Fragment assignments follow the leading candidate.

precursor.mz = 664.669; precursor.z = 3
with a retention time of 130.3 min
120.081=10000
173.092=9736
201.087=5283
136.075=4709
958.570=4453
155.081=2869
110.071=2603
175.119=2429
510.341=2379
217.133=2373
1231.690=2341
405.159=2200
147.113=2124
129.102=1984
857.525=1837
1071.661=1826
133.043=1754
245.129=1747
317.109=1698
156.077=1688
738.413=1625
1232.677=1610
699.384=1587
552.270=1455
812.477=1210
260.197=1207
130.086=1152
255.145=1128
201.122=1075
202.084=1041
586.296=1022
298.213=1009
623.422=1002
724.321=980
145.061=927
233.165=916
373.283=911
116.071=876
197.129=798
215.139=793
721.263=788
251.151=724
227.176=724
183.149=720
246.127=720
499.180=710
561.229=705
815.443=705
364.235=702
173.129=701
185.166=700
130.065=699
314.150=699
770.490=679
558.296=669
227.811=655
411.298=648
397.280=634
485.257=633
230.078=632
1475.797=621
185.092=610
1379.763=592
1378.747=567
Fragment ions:
147.113,y1
260.197,y2
373.283,y3
510.341,y4
623.422,y5
770.490,y6
857.525,y7
958.570,y8
1071.661,y9
1231.690,y10
1378.747,y11
1475.797,y12
738.413,y12 2+
201.087,b2
129.102,y1-H2O
130.086,y1-NH3
499.180,b6-H2O
173.092,a2
145.061,int SG
197.129,int IT-H2O
215.139,int IT
217.133,int PF-CO
227.176,int LL
230.078,int GGD
245.129,int PF
251.151,int LH
317.109,int SGGD
364.235,int LHL
405.159,int PFC(+57.02)
110.071,imm(H)
120.081,imm(F)
133.043,imm(C(cam))
Proposed sequence: AESGGDPFC(+57.02)ITSFLHLLK, probability 99%
PTMs: carbamidomethylation on C9
Formula: C90H138N22O27S
Share of listed intensity explained: 65%
Backbone bonds with an ion: 13 of 17
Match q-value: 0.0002

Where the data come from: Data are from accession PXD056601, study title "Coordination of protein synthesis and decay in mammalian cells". Taxonomy: Mus musculus. Proteolytic enzyme: trypsin. Fragment spectra were generated by HCD and measured on Orbitrap Exploris 480.